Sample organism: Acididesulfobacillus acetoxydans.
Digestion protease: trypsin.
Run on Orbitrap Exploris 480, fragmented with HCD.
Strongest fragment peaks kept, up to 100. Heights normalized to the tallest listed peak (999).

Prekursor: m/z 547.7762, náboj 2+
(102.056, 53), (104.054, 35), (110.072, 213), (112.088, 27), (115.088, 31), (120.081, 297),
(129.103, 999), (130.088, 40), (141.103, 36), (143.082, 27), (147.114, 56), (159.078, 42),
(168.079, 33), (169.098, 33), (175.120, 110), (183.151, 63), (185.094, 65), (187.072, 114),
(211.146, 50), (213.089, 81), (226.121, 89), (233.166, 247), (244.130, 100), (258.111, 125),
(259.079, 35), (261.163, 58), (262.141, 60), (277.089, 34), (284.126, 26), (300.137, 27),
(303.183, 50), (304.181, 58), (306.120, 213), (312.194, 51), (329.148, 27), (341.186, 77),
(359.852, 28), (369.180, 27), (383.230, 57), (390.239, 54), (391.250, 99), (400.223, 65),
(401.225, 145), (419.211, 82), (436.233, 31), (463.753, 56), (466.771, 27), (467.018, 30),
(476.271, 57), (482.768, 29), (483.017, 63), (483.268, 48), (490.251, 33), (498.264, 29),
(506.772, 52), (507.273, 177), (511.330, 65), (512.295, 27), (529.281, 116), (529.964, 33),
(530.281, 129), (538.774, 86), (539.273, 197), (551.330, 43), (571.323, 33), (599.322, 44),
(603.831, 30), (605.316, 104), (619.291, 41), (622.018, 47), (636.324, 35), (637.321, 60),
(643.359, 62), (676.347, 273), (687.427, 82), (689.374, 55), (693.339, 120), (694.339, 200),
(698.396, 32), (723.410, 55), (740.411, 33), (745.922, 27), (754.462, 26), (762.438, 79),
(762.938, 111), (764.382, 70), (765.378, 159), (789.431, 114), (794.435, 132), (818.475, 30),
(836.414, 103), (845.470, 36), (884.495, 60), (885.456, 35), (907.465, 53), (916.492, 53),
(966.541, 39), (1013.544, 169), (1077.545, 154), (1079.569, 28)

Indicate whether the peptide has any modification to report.
Yes. To report: cyclisation to pyroglutamate on the N-terminus.

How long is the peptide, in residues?
Peptide length = 10 residues.

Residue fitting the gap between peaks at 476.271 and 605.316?
The distance between the peaks is 129.045, which fits the residue mass of glutamate (E), 129.043.

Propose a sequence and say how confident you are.
[Gln->pyro-Glu]-QGHLAEVMAR
Reliability: almost certain, 99%

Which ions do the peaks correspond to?
Imm-E = 102.056 | Imm-M = 104.054 | Imm-H = 110.072 | Imm-R-17 = 112.088 | y1 = 175.120 | b3 = 306.120 | b4 = 419.211 | y8^2 = 463.753 | y4 = 476.271 | y9-18^2 = 483.268 | b5 = 490.251 | parent-18^2 = 538.774 | parent-17^2 = 539.273 | y5 = 605.316 | b6 = 619.291 | y6 = 676.347 | y7 = 789.431
Looks chimeric with: GEAAAGEAGFGR [z=2] - b2 = 187.072 | b3 = 258.111 | b4 = 329.148 | y4 = 436.233 | y5 = 507.273 | y7 = 693.339 | y8 = 764.382